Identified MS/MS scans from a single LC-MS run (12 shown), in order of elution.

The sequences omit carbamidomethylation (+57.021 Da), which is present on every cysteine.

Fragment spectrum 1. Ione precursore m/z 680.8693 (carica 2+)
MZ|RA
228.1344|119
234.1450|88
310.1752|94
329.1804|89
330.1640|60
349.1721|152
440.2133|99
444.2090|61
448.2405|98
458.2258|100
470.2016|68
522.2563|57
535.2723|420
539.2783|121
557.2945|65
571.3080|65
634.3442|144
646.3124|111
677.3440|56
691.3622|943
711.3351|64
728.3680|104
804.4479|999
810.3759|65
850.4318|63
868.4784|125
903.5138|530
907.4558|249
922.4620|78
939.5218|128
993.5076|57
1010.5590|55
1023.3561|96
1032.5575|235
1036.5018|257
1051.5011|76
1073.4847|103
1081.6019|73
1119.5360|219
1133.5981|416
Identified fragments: 234.1450 = y2 +SK, 349.1721 = y3 +D, 448.2405 = y4 +V, 535.2723 = y5 +S, 634.3442 = y6 +V, 691.3622 = y7 +G, 804.4479 = y8 +I, 903.5138 = y9 +V, 1032.5575 = y10 +E, 1133.5981 = y11 +T, 228.1344 = b2 +LN, 329.1804 = b3 +T, 458.2258 = b4 +E, 557.2945 = b5 +V, 440.2133 = b4-H2O, 539.2783 = b5-H2O, 330.1640 = TEV internal, 444.2090 = NTEV internal
Top candidate: LNTEVIGVSVDSK
Chance of being right: 0.99
Competing matches: none
Share of listed intensity explained: 68%
Backbone bonds with an ion: 10 of 12
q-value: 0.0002
Observed mass: 1359.724 Da

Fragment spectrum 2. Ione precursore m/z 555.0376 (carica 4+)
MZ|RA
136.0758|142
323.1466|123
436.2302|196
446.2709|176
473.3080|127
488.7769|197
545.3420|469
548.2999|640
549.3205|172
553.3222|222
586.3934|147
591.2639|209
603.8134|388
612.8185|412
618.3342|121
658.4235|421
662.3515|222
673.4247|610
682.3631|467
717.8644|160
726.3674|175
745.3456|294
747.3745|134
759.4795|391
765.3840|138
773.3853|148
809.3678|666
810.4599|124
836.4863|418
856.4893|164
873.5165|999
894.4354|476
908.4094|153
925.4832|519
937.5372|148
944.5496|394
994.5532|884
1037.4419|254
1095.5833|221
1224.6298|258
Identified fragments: 553.3222 = y4, 682.3631 = y5 +E, 810.4599 = y6 +K, 925.4832 = y7 +D, 1095.5833 = y9 +GL, 548.2999 = y9²⁺, 1224.6298 = y10 +E, 612.8185 = y10²⁺, 662.3515 = y11²⁺ +V, 323.1466 = b3 +AHN, 436.2302 = b4 +L, 549.3205 = b5 +L, 765.3840 = b7 +SE, 894.4354 = b8 +E, 603.8134 = y10-H2O²⁺, 717.8644 = y12-H2O²⁺, 618.3342 = b6-H2O, 747.3745 = b7-H2O
Top candidate: AHNLLSEEVEGLDKEQIHR
Chance of being right: 0.99
Competing matches: none
Share of listed intensity explained: 40%
Backbone bonds with an ion: 11 of 18
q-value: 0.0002
Observed mass: 2216.121 Da

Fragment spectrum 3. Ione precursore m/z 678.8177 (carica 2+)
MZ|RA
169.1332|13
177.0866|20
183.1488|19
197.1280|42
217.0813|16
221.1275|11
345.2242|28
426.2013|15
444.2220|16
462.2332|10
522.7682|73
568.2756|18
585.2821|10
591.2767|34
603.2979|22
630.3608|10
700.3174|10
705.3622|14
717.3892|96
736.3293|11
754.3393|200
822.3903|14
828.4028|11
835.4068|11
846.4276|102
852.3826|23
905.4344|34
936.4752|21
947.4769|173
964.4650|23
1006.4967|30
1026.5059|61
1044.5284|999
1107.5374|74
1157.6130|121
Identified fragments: 177.0866 = y2 +SA, 603.2979 = y6, 462.2332 = b4, 591.2767 = b5 +E, 754.3393 = b6 +Y, 426.2013 = b7²⁺ +P, 585.2821 = y6-H2O, 444.2220 = b4-H2O, 736.3293 = b6-H2O
Top candidate: DAKFEYPISESA
Chance of being right: 0.99
Competing matches: none
Share of listed intensity explained: 14%
Backbone bonds with an ion: 5 of 11
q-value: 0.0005
Observed mass: 1355.621 Da
Likely co-fragmented peptide: VPIPTESGLDAVR [z=2] - 197.1280 = b2, 345.2242 = y3, 717.3892 = y7, 846.4276 = y8, 947.4769 = y9, 1044.5284 = y10, 1157.6130 = y11

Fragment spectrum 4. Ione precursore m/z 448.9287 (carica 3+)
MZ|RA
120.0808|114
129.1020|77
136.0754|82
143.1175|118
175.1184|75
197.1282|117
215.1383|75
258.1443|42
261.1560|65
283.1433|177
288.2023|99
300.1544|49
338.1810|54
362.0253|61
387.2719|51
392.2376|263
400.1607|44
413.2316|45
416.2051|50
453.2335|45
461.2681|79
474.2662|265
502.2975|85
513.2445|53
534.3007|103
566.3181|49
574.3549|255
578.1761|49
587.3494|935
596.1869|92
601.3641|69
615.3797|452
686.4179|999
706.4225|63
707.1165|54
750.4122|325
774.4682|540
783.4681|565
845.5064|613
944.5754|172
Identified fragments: 461.2681 = y4, 574.3549 = y5 +L, 774.4682 = y7 +SI, 845.5064 = y8 +A, 944.5754 = y9 +V, 129.1020 = y1-H2O, 215.1383 = a2, 258.1443 = SAV internal, 300.1544 = LEG internal
Top candidate: EISAVASILEGKK
Chance of being right: 0.90
Competing matches: none
Share of listed intensity explained: 25%
Backbone bonds with an ion: 5 of 12
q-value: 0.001
Observed mass: 1343.764 Da

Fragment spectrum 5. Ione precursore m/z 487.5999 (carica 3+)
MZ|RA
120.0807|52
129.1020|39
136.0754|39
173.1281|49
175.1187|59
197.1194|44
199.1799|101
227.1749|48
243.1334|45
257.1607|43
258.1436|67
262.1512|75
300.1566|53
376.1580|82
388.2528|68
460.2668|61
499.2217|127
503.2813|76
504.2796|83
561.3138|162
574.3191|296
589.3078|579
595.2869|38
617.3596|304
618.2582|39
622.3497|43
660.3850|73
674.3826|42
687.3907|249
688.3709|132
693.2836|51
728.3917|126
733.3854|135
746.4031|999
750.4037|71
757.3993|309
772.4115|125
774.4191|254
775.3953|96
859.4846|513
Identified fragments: 388.2528 = y3 +LQK, 622.3497 = y5 +SF, 750.4037 = y6 +Q, 499.2217 = b4, 129.1020 = y1-H2O, 257.1607 = y2-H2O, 258.1436 = y2-NH3, 733.3854 = y6-NH3, 595.2869 = b5-NH3, 120.0807 = immonium F
Top candidate: NQQQIVQSFLQK
Chance of being right: 0.90
Competing matches: none
Share of listed intensity explained: 12%
Backbone bonds with an ion: 4 of 11
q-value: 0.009
Observed mass: 1459.778 Da

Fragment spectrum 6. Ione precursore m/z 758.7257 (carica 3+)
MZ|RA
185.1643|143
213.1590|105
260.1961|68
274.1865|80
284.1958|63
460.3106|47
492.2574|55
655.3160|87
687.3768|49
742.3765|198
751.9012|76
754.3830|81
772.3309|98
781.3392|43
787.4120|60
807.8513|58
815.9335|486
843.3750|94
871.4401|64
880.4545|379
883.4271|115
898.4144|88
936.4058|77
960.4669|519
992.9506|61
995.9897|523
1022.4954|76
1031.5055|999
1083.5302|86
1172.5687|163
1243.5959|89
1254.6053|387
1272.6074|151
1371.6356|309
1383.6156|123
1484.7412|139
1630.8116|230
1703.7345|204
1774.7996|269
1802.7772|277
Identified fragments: 260.1961 = y2 +IK, 460.3106 = y4 +TV, 687.3768 = y12²⁺, 751.9012 = y13²⁺ +E, 815.9335 = y15²⁺ +GA, 880.4545 = y16²⁺ +E, 960.4669 = y17²⁺ +C, 995.9897 = y18²⁺ +A, 1031.5055 = y19²⁺ +A, 213.1590 = b2 +LV, 284.1958 = b3 +A, 871.4401 = y16-H2O²⁺, 1022.4954 = y19-H2O²⁺, 185.1643 = a2
Top candidate: LVAACEGAEVAERVETETVIK
Chance of being right: 0.99
Competing matches: none
Share of listed intensity explained: 50%
Backbone bonds with an ion: 9 of 20
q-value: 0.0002
Observed mass: 2273.155 Da

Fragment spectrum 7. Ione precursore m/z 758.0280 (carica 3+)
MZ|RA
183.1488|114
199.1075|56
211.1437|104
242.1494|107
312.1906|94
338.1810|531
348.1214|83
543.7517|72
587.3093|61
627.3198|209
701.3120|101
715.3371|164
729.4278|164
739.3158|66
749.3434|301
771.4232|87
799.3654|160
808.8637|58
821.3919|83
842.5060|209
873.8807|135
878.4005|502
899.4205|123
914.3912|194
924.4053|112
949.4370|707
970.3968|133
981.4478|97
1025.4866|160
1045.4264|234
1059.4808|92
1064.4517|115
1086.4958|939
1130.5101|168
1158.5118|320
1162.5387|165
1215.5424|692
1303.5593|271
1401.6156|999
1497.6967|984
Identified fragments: 338.1810 = y2 +YR, 715.3371 = y5 +YVD, 878.4005 = y6 +Y, 949.4370 = y7 +A, 1086.4958 = y8 +H, 543.7517 = y8²⁺, 1215.5424 = y9 +E, 1401.6156 = y10 +W, 701.3120 = y10²⁺, 873.8807 = y13²⁺ +MDV, 924.4053 = y14²⁺ +T, 199.1075 = b2 +TP, 312.1906 = b3 +I, 183.1488 = PI-CO internal, 211.1437 = PI internal, 348.1214 = TMD internal
Top candidate: TPILTMDVWEHAYYVDYR
Chance of being right: 0.99
Competing matches: none
Share of listed intensity explained: 54%
Backbone bonds with an ion: 11 of 17
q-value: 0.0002
Observed mass: 2271.062 Da

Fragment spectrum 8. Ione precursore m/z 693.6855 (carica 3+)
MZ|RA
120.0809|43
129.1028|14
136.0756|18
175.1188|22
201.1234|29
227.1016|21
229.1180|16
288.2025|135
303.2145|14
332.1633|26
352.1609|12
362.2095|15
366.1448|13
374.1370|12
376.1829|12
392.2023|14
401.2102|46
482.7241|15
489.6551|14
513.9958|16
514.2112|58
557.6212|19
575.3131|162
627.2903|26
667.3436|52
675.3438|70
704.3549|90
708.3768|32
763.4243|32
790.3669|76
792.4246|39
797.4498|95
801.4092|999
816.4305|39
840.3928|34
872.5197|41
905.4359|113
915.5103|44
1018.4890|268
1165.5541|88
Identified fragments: 175.1188 = y1 +R, 288.2025 = y2 +I, 575.3131 = y5 +TAD, 704.3549 = y6 +E, 801.4092 = y7 +P, 401.2102 = y7²⁺, 229.1180 = b2 +DL, 1018.4890 = b9, 1165.5541 = b10 +F, 392.2023 = y7-H2O²⁺, 201.1234 = a2, 227.1016 = PE internal, 514.2112 = PETAD internal, 120.0809 = immonium F
Top candidate: DLDNGKLFDFLPETADIR
Chance of being right: 0.90
Competing matches: none
Share of listed intensity explained: 69%
Backbone bonds with an ion: 8 of 17
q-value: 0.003
Observed mass: 2078.035 Da

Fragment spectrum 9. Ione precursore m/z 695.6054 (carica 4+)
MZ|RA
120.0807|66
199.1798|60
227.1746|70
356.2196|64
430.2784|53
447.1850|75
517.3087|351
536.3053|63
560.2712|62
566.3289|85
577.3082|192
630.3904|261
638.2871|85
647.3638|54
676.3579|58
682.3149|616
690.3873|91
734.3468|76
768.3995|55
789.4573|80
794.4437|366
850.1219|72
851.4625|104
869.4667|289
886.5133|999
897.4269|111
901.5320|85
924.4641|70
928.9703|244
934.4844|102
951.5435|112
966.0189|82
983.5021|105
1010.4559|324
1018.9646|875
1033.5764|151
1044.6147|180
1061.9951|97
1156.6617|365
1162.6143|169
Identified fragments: 430.2784 = y4, 517.3087 = y5 +S, 630.3904 = y6 +L, 1156.6617 = y11, 647.3638 = y12²⁺ +H, 928.9703 = y17²⁺, 682.3149 = b6, 897.4269 = b16²⁺, 1018.9646 = b18²⁺ +QD, 1010.4559 = b18-NH3²⁺, 120.0807 = immonium F
Top candidate: RPSPEDLQSFEAEHGLQDILSAIAR
Chance of being right: 0.90
Competing matches: none
Share of listed intensity explained: 45%
Backbone bonds with an ion: 9 of 24
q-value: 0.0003
Observed mass: 2778.392 Da
Likely co-fragmented peptide: LLEFPVIPSFAR [z=2] - 227.1746 = b2, 577.3082 = y5, 690.3873 = y6, 789.4573 = y7, 886.5133 = y8, 1033.5764 = y9, 1162.6143 = y10

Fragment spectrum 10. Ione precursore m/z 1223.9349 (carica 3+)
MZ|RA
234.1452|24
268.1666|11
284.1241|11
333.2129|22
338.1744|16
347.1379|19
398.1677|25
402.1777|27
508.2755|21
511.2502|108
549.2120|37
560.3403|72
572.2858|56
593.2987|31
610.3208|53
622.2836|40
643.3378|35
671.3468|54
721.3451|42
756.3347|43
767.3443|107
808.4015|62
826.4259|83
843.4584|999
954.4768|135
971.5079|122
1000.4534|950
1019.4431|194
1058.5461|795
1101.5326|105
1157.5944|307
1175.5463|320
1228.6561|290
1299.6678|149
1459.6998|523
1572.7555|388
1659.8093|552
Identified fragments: 234.1452 = y2 +SK, 333.2129 = y3 +V, 560.3403 = y5 +NL, 843.4584 = y8 +PAD, 971.5079 = y9 +Q, 1058.5461 = y10 +S, 1157.5944 = y11 +V, 1228.6561 = y12 +A, 1299.6678 = y13 +A, 1459.6998 = y14 +C, 1019.4431 = b9, 1175.5463 = b11 +GV, 826.4259 = y8-NH3, 954.4768 = y9-NH3, 721.3451 = y14-H2O²⁺, 284.1241 = PAD internal, 398.1677 = PADN internal, 402.1777 = CAAV internal, 511.2502 = PADNL internal, 610.3208 = PADNLV internal
Top candidate: SECSKGEQLGVSFGAGYIAGVLCAAVSQPADNLVSK
Chance of being right: 0.90
Competing matches: none
Share of listed intensity explained: 63%
Backbone bonds with an ion: 12 of 35
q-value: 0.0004
Observed mass: 3668.783 Da

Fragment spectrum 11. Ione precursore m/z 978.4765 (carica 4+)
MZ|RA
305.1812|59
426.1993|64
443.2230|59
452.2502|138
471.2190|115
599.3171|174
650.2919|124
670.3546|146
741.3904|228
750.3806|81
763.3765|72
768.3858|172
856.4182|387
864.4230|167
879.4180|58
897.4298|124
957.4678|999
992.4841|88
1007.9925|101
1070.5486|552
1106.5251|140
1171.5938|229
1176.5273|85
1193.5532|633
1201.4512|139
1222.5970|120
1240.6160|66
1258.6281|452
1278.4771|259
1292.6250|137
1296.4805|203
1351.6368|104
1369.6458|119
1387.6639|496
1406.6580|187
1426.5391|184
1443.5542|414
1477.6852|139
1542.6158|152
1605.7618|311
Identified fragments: 650.2919 = y5, 763.3765 = y6 +I, 864.4230 = y7 +T, 992.4841 = y8 +Q, 1106.5251 = y9 +N, 1193.5532 = y10 +S, 1292.6250 = y11 +V, 1406.6580 = y12 +N, 1605.7618 = y15 +GAA, 1007.9925 = y19²⁺, 1176.5273 = y10-NH3, 1240.6160 = y24-H2O²⁺
Top candidate: GISSEAISEAYSAFQQGVAPALQGAANVSNQTIQESMR
Chance of being right: 0.90
Competing matches: none
Share of listed intensity explained: 25%
Backbone bonds with an ion: 10 of 37
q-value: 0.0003
Observed mass: 3909.877 Da

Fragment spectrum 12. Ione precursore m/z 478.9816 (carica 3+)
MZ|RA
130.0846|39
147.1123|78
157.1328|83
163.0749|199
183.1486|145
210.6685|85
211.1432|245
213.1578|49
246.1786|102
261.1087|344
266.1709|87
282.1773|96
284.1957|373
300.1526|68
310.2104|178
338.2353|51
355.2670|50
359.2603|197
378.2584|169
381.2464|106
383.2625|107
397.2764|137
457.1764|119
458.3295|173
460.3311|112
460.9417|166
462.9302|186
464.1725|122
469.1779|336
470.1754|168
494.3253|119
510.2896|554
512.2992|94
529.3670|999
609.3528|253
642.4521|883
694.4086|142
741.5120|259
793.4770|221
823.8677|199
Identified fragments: 147.1123 = y1 +K, 246.1786 = y2 +V, 359.2603 = y3 +L, 458.3295 = y4 +V, 529.3670 = y5 +A, 642.4521 = y6 +L, 741.5120 = y7 +V, 282.1773 = b3 +LAP, 494.3253 = b5 +LV, 694.4086 = b7 +AE, 793.4770 = b8 +V, 130.0846 = y1-NH3, 157.1328 = a2, 183.1486 = PL-CO internal, 211.1432 = PL internal, 213.1578 = LV internal, 284.1957 = LVA internal, 300.1526 = VAE internal, 310.2104 = PLV internal, 381.2464 = APLV internal, 383.2625 = VLAV internal, 397.2764 = LAVL internal, 510.2896 = PLVAE internal, 609.3528 = PLVAEV internal
Top candidate: LAPLVAEVLAVLVK
Chance of being right: 0.98
Competing matches: none
Share of listed intensity explained: 69%
Backbone bonds with an ion: 9 of 13
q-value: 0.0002
Observed mass: 1433.923 Da

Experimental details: Origin (species): Polytomella sp. SAG 198.80. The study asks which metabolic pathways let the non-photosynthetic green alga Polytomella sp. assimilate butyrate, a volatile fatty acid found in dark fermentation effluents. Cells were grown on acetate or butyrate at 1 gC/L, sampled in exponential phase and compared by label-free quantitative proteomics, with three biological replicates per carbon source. The proteins were cleaved with trypsin. The mass spectrometer used for acquisition was Q Exactive HF.